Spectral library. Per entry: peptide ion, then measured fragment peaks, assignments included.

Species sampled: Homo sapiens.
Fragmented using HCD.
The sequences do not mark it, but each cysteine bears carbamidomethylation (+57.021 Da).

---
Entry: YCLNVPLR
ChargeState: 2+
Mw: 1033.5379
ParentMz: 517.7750
ions:
  - {moz: 101.0708, abundance: 6}
  - {moz: 110.0709, abundance: 5}
  - {moz: 119.0483, abundance: 4}
  - {moz: 120.0804, abundance: 9}
  - {moz: 127.0495, abundance: 2}
  - {moz: 129.1021, abundance: 9}
  - {moz: 130.0863, abundance: 6}
  - {moz: 133.0426, abundance: 9, ion: "Imm-C(cam)"}
  - {moz: 136.0752, abundance: 100, ion: "Imm-Y"}
  - {moz: 147.1120, abundance: 7}
  - {moz: 149.0441, abundance: 9}
  - {moz: 158.0912, abundance: 4, ion: "y1-NH3+"}
  - {moz: 159.0762, abundance: 2}
  - {moz: 159.0903, abundance: 2}
  - {moz: 164.0690, abundance: 2}
  - {moz: 167.0548, abundance: 11}
  - {moz: 175.1183, abundance: 25, ion: "y1+"}
  - {moz: 181.0965, abundance: 59}
  - {moz: 183.1486, abundance: 2, ion: "internal PL-CO"}
  - {moz: 187.1434, abundance: 2}
  - {moz: 196.1440, abundance: 13}
  - {moz: 197.1277, abundance: 2, ion: "internal VP"}
  - {moz: 201.1223, abundance: 8}
  - {moz: 207.1115, abundance: 8}
  - {moz: 211.1431, abundance: 4, ion: "internal PL"}
  - {moz: 214.1545, abundance: 4}
  - {moz: 228.1332, abundance: 4, ion: "internal LN"}
  - {moz: 233.0909, abundance: 5}
  - {moz: 239.0937, abundance: 5}
  - {moz: 240.1331, abundance: 7}
  - {moz: 246.1260, abundance: 11, ion: "internal CL-CO"}
  - {moz: 257.1594, abundance: 3}
  - {moz: 271.1747, abundance: 2, ion: "y2-NH3+"}
  - {moz: 274.1208, abundance: 5, ion: "internal CL"}
  - {moz: 281.0490, abundance: 6}
  - {moz: 288.2017, abundance: 3, ion: "y2+"}
  - {moz: 296.1059, abundance: 6, ion: "a2+"}
  - {moz: 299.0602, abundance: 48}
  - {moz: 299.0939, abundance: 2}
  - {moz: 307.0748, abundance: 7}
  - {moz: 322.1852, abundance: 3}
  - {moz: 324.1002, abundance: 25, ion: "b2+"}
  - {moz: 344.9740, abundance: 9}
  - {moz: 346.1739, abundance: 2}
  - {moz: 359.0268, abundance: 5}
  - {moz: 368.2275, abundance: 18, ion: "y3-NH3+"}
  - {moz: 385.2547, abundance: 30, ion: "y3+"}
  - {moz: 388.1623, abundance: 4, ion: "internal CLN"}
  - {moz: 415.0344, abundance: 8}
  - {moz: 437.1809, abundance: 1, ion: "b3+"}
  - {moz: 484.3219, abundance: 13, ion: "y4+"}
  - {moz: 549.3093, abundance: 2}
  - {moz: 581.3370, abundance: 3, ion: "y5-NH3+"}
  - {moz: 598.3647, abundance: 38, ion: "y5+"}
  - {moz: 609.3307, abundance: 3}
  - {moz: 614.3444, abundance: 3}
  - {moz: 677.3691, abundance: 12}
  - {moz: 694.4238, abundance: 2, ion: "y6-NH3+"}
  - {moz: 705.4267, abundance: 3}
  - {moz: 711.4484, abundance: 71, ion: "y6+"}
  - {moz: 751.3653, abundance: 5}
  - {moz: 778.4183, abundance: 12}
  - {moz: 793.4670, abundance: 4}
  - {moz: 871.4792, abundance: 21, ion: "y7+"}
Certainty: very high, 99%

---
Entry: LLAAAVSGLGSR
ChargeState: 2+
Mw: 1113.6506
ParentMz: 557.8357
ions:
  - {moz: 110.0722, abundance: 9}
  - {moz: 115.0878, abundance: 6, ion: "internal AA-CO"}
  - {moz: 116.0715, abundance: 2}
  - {moz: 120.0820, abundance: 5}
  - {moz: 129.1031, abundance: 7}
  - {moz: 143.0824, abundance: 8, ion: "internal AA"}
  - {moz: 143.1186, abundance: 2, ion: "internal AV-CO"}
  - {moz: 147.1138, abundance: 2}
  - {moz: 157.1347, abundance: 3, ion: "internal LA-CO"}
  - {moz: 158.0935, abundance: 3, ion: "y1-NH3+"}
  - {moz: 169.0986, abundance: 4}
  - {moz: 171.1154, abundance: 2, ion: "internal AV"}
  - {moz: 175.1203, abundance: 15, ion: "y1+"}
  - {moz: 185.1298, abundance: 8, ion: "internal LA"}
  - {moz: 195.1152, abundance: 3}
  - {moz: 197.1293, abundance: 2}
  - {moz: 199.1821, abundance: 100, ion: "a2+"}
  - {moz: 211.1460, abundance: 7}
  - {moz: 214.1205, abundance: 21, ion: "internal AAA"}
  - {moz: 225.1972, abundance: 3}
  - {moz: 227.1771, abundance: 63, ion: "b2+"}
  - {moz: 240.1353, abundance: 2}
  - {moz: 242.1515, abundance: 2, ion: "internal AAV"}
  - {moz: 253.1932, abundance: 9}
  - {moz: 256.1675, abundance: 20, ion: "internal LAA"}
  - {moz: 262.1527, abundance: 2, ion: "y2+"}
  - {moz: 282.1830, abundance: 6}
  - {moz: 285.1953, abundance: 2}
  - {moz: 298.2146, abundance: 27, ion: "b3+"}
  - {moz: 299.2113, abundance: 13}
  - {moz: 302.1486, abundance: 3, ion: "y3-NH3+"}
  - {moz: 313.1895, abundance: 2, ion: "internal AAAV"}
  - {moz: 315.1685, abundance: 2, ion: "internal AVSG"}
  - {moz: 319.1753, abundance: 9, ion: "y3+"}
  - {moz: 324.2317, abundance: 5}
  - {moz: 327.2055, abundance: 18, ion: "internal LAAA"}
  - {moz: 341.2577, abundance: 9, ion: "a4+"}
  - {moz: 355.2389, abundance: 2}
  - {moz: 369.2528, abundance: 8, ion: "b4+"}
  - {moz: 381.2531, abundance: 3}
  - {moz: 395.2693, abundance: 8}
  - {moz: 411.1920, abundance: 2}
  - {moz: 412.2954, abundance: 4, ion: "a5+"}
  - {moz: 423.3022, abundance: 3}
  - {moz: 426.2732, abundance: 5}
  - {moz: 432.2607, abundance: 3, ion: "y4+"}
  - {moz: 438.2532, abundance: 8}
  - {moz: 440.2889, abundance: 2, ion: "b5+"}
  - {moz: 472.2573, abundance: 2, ion: "y5-NH3+"}
  - {moz: 489.2814, abundance: 34, ion: "y5+"}
  - {moz: 493.0511, abundance: 2}
  - {moz: 501.3224, abundance: 4}
  - {moz: 576.3146, abundance: 90, ion: "y6+"}
  - {moz: 611.3344, abundance: 3}
  - {moz: 637.2955, abundance: 2}
  - {moz: 671.4272, abundance: 8}
  - {moz: 675.3826, abundance: 70, ion: "y7+"}
  - {moz: 746.4224, abundance: 65, ion: "y8+"}
  - {moz: 758.4581, abundance: 19}
  - {moz: 817.4584, abundance: 44, ion: "y9+"}
  - {moz: 870.4894, abundance: 4, ion: "y10-H2O+"}
  - {moz: 871.5100, abundance: 3}
  - {moz: 888.4970, abundance: 96, ion: "y10+"}
  - {moz: 1001.5801, abundance: 7, ion: "y11+"}
Certainty: very high, 99%

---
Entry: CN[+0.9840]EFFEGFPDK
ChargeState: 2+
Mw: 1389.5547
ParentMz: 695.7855
ions:
  - {moz: 102.0553, abundance: 22, ion: "Imm-E"}
  - {moz: 108.6115, abundance: 5}
  - {moz: 120.0807, abundance: 48, ion: "Imm-F"}
  - {moz: 129.1025, abundance: 31, ion: "y1-H2O+"}
  - {moz: 134.0270, abundance: 33}
  - {moz: 136.0759, abundance: 13}
  - {moz: 147.1124, abundance: 27, ion: "y1+"}
  - {moz: 159.0917, abundance: 22}
  - {moz: 165.0610, abundance: 5}
  - {moz: 165.3164, abundance: 5}
  - {moz: 175.1211, abundance: 5}
  - {moz: 193.0973, abundance: 6}
  - {moz: 201.1240, abundance: 6}
  - {moz: 205.0975, abundance: 7, ion: "internal GF"}
  - {moz: 219.0805, abundance: 9}
  - {moz: 226.1566, abundance: 7}
  - {moz: 231.0430, abundance: 23}
  - {moz: 242.1848, abundance: 6}
  - {moz: 244.0936, abundance: 7}
  - {moz: 244.1660, abundance: 44}
  - {moz: 258.0540, abundance: 10, ion: "b2-H2O+"}
  - {moz: 259.0394, abundance: 18, ion: "b2-NH3+"}
  - {moz: 262.1407, abundance: 10, ion: "y2+"}
  - {moz: 270.1802, abundance: 5}
  - {moz: 276.0659, abundance: 35, ion: "b2+"}
  - {moz: 359.1927, abundance: 100, ion: "y3+"}
  - {moz: 388.0811, abundance: 10, ion: "b3-NH3+"}
  - {moz: 405.1082, abundance: 28, ion: "b3+"}
  - {moz: 466.2290, abundance: 6}
  - {moz: 471.1310, abundance: 9}
  - {moz: 489.1466, abundance: 8}
  - {moz: 506.2604, abundance: 7, ion: "y4+"}
  - {moz: 507.1544, abundance: 12}
  - {moz: 510.6146, abundance: 6}
  - {moz: 563.2809, abundance: 23, ion: "y5+"}
  - {moz: 623.3347, abundance: 7}
  - {moz: 642.3289, abundance: 49}
  - {moz: 674.3005, abundance: 6}
  - {moz: 687.3240, abundance: 7}
  - {moz: 692.3260, abundance: 27, ion: "y6+"}
  - {moz: 693.3463, abundance: 6}
  - {moz: 758.4261, abundance: 6}
  - {moz: 803.3700, abundance: 6}
  - {moz: 839.3958, abundance: 36, ion: "y7+"}
  - {moz: 986.4595, abundance: 32, ion: "y8+"}
  - {moz: 1115.4919, abundance: 8, ion: "y9+"}
  - {moz: 1283.9146, abundance: 6}
Certainty: very high, 99%

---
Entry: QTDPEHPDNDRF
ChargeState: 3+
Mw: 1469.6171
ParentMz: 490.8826
ions:
  - {moz: 110.0724, abundance: 10, ion: "Imm-H"}
  - {moz: 129.1033, abundance: 3}
  - {moz: 136.0767, abundance: 2}
  - {moz: 140.0715, abundance: 6}
  - {moz: 155.1190, abundance: 4}
  - {moz: 167.0825, abundance: 2}
  - {moz: 185.0934, abundance: 11}
  - {moz: 195.0778, abundance: 16}
  - {moz: 202.1198, abundance: 2, ion: "a2+"}
  - {moz: 203.1228, abundance: 9}
  - {moz: 212.1040, abundance: 2, ion: "b2-H2O+"}
  - {moz: 213.0887, abundance: 9, ion: "b2-NH3+"}
  - {moz: 227.1033, abundance: 2, ion: "internal PE"}
  - {moz: 230.1150, abundance: 4, ion: "b2+"}
  - {moz: 231.1178, abundance: 7}
  - {moz: 232.0630, abundance: 8}
  - {moz: 267.1105, abundance: 2, ion: "internal EH"}
  - {moz: 282.1092, abundance: 2}
  - {moz: 310.1045, abundance: 6}
  - {moz: 322.1895, abundance: 4, ion: "y2+"}
  - {moz: 327.1320, abundance: 10, ion: "b3-H2O+"}
  - {moz: 328.1109, abundance: 3}
  - {moz: 345.6483, abundance: 7, ion: "b6-H2O++"}
  - {moz: 364.1642, abundance: 7, ion: "internal PEH"}
  - {moz: 370.1678, abundance: 2}
  - {moz: 376.1710, abundance: 32, ion: "y9+++"}
  - {moz: 382.1747, abundance: 26, ion: "y6++"}
  - {moz: 391.1968, abundance: 3}
  - {moz: 402.8336, abundance: 2}
  - {moz: 414.5135, abundance: 6, ion: "y10+++"}
  - {moz: 435.2373, abundance: 4}
  - {moz: 435.8572, abundance: 4}
  - {moz: 441.6978, abundance: 2, ion: "y7-H2O++"}
  - {moz: 450.7049, abundance: 14, ion: "y7++"}
  - {moz: 473.2627, abundance: 7}
  - {moz: 478.8773, abundance: 3}
  - {moz: 479.2046, abundance: 9}
  - {moz: 484.8796, abundance: 100, ion: "parent-H2O+++"}
  - {moz: 504.2829, abundance: 3}
  - {moz: 506.2148, abundance: 3}
  - {moz: 515.2260, abundance: 6, ion: "y8++"}
  - {moz: 545.7441, abundance: 4}
  - {moz: 548.7996, abundance: 2}
  - {moz: 551.2629, abundance: 4, ion: "y4+"}
  - {moz: 553.2266, abundance: 7, ion: "b5-H2O+"}
  - {moz: 554.7501, abundance: 2, ion: "y9-H2O++"}
  - {moz: 563.7535, abundance: 69, ion: "y9++"}
  - {moz: 576.9748, abundance: 2}
  - {moz: 577.3110, abundance: 2}
  - {moz: 578.9665, abundance: 2}
  - {moz: 613.3217, abundance: 3}
  - {moz: 621.2664, abundance: 22, ion: "y10++"}
  - {moz: 635.3414, abundance: 3}
  - {moz: 636.3451, abundance: 4}
  - {moz: 666.2894, abundance: 3, ion: "y5+"}
  - {moz: 671.7905, abundance: 7, ion: "y11++"}
  - {moz: 676.7860, abundance: 2}
  - {moz: 690.2877, abundance: 4, ion: "b6-H2O+"}
  - {moz: 727.3073, abundance: 7}
  - {moz: 740.3434, abundance: 2}
  - {moz: 748.4255, abundance: 6}
  - {moz: 749.4268, abundance: 15}
  - {moz: 763.3427, abundance: 26, ion: "y6+"}
  - {moz: 900.4018, abundance: 2, ion: "y7+"}
Certainty: very high, 99%